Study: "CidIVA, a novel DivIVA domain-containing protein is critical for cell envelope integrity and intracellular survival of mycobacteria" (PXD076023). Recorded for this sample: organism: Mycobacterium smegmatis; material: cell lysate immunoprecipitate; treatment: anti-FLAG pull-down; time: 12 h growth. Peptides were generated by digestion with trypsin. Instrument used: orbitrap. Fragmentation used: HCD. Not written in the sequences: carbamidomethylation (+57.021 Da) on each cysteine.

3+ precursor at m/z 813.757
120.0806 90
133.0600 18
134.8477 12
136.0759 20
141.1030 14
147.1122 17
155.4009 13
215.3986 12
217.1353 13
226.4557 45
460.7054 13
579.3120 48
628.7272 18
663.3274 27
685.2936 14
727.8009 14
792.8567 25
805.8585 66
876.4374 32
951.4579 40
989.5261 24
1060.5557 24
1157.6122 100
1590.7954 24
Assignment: LYQFAAAGELAFPAINVNDSVTK (prob. 90%)
Formula: C112H171N27O34 | Monoisotopic mass: 2438.2482 Da | Bond coverage: 7 of 22 | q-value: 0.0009 | Neutral mass: 2438.249 Da
Fragment assignments: y1 147.1122 | y6 663.3274 | y8 876.4374 | y9 989.5261 | y10 1060.5557 | y11 1157.6122 | y11²⁺ 579.3120 | b9 951.4579 | imm. F 120.0806 | imm. Y 136.0759